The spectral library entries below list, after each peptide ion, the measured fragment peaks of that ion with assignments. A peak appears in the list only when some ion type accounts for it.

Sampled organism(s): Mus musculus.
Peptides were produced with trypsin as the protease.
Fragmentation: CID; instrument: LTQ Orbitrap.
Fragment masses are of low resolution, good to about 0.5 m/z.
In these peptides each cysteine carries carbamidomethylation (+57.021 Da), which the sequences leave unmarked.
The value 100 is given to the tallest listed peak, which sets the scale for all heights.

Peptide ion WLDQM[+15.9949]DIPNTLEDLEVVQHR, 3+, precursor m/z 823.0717
440.36 = 6 <y3>
539.42 = 4 <y4>
638.47 = 7 <y5>
690.46 = 4 <b5>
723.79 = 12 <y18+++>
766.67 = 9 <y13-H2O++>
775.76 = 100 <y13++>
788.52 = 8 <b6-NH3>
805.41 = 14 <b6>
889.88 = 26 <y15++>
901.53 = 5 <b7-NH3>
918.56 = 9 <b7>
919.52 = 6 <b7 13C>
962.97 = 11 <y16++>
1027.37 = 12 <y17++>
1084.86 = 59 <y18++>
1124.73 = 5 <y9>
Est. probability: 0.99

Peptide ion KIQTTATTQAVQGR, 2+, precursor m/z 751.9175
360.30 = 8 <y3>
453.37 = 7 <b4-H2O>
459.36 = 11 <y4>
471.38 = 6 <b4>
530.35 = 19 <y5>
554.29 = 6 <b5-H2O>
572.44 = 7 <b5>
615.44 = 5 <a6>
625.44 = 10 <b6-H2O>
643.53 = 13 <b6>
644.69 = 5 <b6 13C>
658.28 = 18 <y6>
659.42 = 7 <y6 13C>
716.57 = 11 <a7>
741.57 = 7 <y7-H2O>
743.17 = 100 <prec-H2O++>
759.55 = 9 <y7>
845.57 = 7 <b8>
860.57 = 46 <y8>
861.53 = 21 <y8 13C>
931.63 = 41 <y9>
932.67 = 24 <y9 13C>
973.66 = 7 <b9>
1032.52 = 39 <y10>
1033.63 = 20 <y10 13C>
1133.59 = 41 <y11>
1134.60 = 26 <y11 13C>
1143.67 = 11 <b11>
1244.69 = 6 <y12-NH3>
1261.72 = 23 <y12>
1262.58 = 17 <y12 13C>
1374.75 = 9 <y13>
1375.74 = 9 <y13 13C>
Est. probability: 0.99

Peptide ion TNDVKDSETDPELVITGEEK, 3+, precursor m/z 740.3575
462.39 = 31 <y4>
553.31 = 13 <b10++>
557.93 = 100 <y10++>
563.30 = 24 <y5>
666.20 = 27 <y12++ or b12++>
676.43 = 66 <y6>
713.89 = 20 <b13-H2O++>
763.54 = 34 <b14-H2O++>
772.64 = 59 <b14++>
775.53 = 51 <y7>
776.54 = 9 <y7 13C>
819.98 = 9 <b15-H2O++>
829.17 = 29 <b15++>
879.67 = 49 <b16++>
888.53 = 10 <y8>
907.99 = 8 <b17++>
963.55 = 14 <b18-H2O++>
972.62 = 13 <b18++>
1002.85 = 21 <y18++>
1017.59 = 12 <y9>
1037.16 = 13 <b19++>
1105.50 = 46 <b10>
1106.50 = 7 <b10 13C>
1114.57 = 16 <y10>
Est. probability: 0.99

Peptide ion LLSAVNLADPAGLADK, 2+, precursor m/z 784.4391
315.25 = 7 <y3-H2O>
333.26 = 12 <y3>
456.44 = 9 <a5>
466.39 = 11 <b5-H2O>
484.32 = 7 <b5>
580.45 = 9 <b6-H2O>
581.39 = 23 <b6-NH3>
598.38 = 10 <b6>
671.44 = 100 <y7>
672.42 = 21 <y7 13C>
683.49 = 11 <a7>
693.55 = 11 <b7-H2O>
694.46 = 22 <b7-NH3>
711.62 = 24 <b7>
719.01 = 7 <y15-H2O++>
754.61 = 7 <a8>
764.57 = 8 <b8-H2O>
765.62 = 14 <b8-NH3>
857.54 = 98 <y9>
858.58 = 35 <y9 13C>
897.62 = 23 <b9>
970.65 = 27 <y10>
971.67 = 11 <y10 13C>
1065.70 = 8 <b11>
1084.59 = 55 <y11>
1085.71 = 18 <y11 13C>
1183.78 = 9 <y12>
1235.77 = 15 <b13>
1421.87 = 7 <b15>
Est. probability: 0.99